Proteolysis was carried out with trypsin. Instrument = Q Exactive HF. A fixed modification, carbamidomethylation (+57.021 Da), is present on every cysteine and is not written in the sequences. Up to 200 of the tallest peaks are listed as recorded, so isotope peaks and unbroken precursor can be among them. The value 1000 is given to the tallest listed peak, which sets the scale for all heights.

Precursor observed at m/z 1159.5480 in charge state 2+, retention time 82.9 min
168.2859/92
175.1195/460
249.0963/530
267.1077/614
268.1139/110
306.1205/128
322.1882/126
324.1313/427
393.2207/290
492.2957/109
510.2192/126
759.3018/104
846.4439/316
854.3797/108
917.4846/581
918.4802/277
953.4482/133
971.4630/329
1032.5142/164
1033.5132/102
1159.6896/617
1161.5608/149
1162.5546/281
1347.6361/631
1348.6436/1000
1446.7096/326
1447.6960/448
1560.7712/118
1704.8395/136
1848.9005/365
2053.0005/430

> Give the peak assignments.
y1	175.1195
b2-H2O	249.0963
b2	267.1077
b2 iso1	268.1139
b3-H2O	306.1205
y2	322.1882
b3	324.1313
y3	393.2207
y4	492.2957
b5-H2O	510.2192
b8	759.3018
y8	846.4439
b9-H2O	854.3797
y9	917.4846
y9 iso1	918.4802
b10-H2O	953.4482
b10	971.4630
y10	1032.5142
y10 iso1	1033.5132
y11	1161.5608
y12	1347.6361
y12 iso1	1348.6436
y13	1446.7096

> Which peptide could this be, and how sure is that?
EHGFGSGSLVWEDAGPEAVAFR, firm